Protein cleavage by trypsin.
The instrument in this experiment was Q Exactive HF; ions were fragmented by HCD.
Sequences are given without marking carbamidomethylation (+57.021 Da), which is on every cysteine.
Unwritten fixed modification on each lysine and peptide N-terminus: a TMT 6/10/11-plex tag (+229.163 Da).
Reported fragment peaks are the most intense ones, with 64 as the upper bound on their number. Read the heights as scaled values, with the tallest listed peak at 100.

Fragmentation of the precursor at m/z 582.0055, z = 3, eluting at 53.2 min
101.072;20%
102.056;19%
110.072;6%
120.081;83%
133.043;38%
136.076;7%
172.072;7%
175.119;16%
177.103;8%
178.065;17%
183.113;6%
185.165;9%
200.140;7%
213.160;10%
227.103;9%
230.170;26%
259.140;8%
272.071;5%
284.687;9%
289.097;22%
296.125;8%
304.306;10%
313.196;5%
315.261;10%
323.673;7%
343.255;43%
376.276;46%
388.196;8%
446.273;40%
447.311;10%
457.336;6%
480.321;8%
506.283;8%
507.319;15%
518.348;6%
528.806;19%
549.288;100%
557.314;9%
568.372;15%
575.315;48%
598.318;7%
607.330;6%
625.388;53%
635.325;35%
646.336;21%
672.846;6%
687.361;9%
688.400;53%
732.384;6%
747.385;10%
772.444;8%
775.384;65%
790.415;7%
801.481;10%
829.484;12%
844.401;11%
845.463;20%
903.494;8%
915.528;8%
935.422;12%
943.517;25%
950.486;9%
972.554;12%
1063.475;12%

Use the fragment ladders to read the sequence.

The precursor at m/z 582.0055, charge 3+, has a neutral mass of 1742.995 Da.

With water plus a proton (19.018) as the starting point, the y ladder from the C-terminus reads:
y1 175.119: +156.101 = R
y ion 446.273: +271.154 = residues left unassigned
y ion 575.315: +129.042 = E
y ion 688.400: +113.085 = L/I
y ion 801.481: +113.081 = L/I
y ion 915.528: +114.047 = N
y ion 972.554: +57.026 = G
From: last y ion; to: whole peptide (MH+); difference: 771.45 = residues left unassigned

b series, read from the N-terminus, beginning at a proton (1.007):
b1 343.255: +342.248 = L/I with the terminal +229.16
b3 568.372: +225.117 = tentatively P + Q, order unknown
b4 625.388: +57.016 = G
b6 829.484: +204.096 = tentatively F + G, order unknown
b7 943.517: +114.033 = N

b 625.388 plus y 972.554 differs from the neutral mass plus two protons by 147.07 = F

Partial sequence: L[gap 225.117]GFGNLLE[gap 271.154]R. Any L could be I.

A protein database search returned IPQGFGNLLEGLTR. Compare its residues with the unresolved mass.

Gap 225.117 -> PQ (225.111)
Gap 271.154 -> GLT (271.153)
Its calculated mass is 1742.988 Da, and the precursor gives 1742.995.

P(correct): 0.99
Annotation:
  101.072 immonium Q
  102.056 immonium E
  120.081 immonium F
  175.119 y1+
  230.170 intact tag
  259.140 y2-NH3+
  315.261 a1+
  343.255 b1+
  446.273 y4+
  568.372 b3+
  575.315 y5+
  625.388 b4+
  688.400 y6+
  801.481 y7+
  829.484 b6+
  915.528 y8+
  943.517 b7+
  972.554 y9+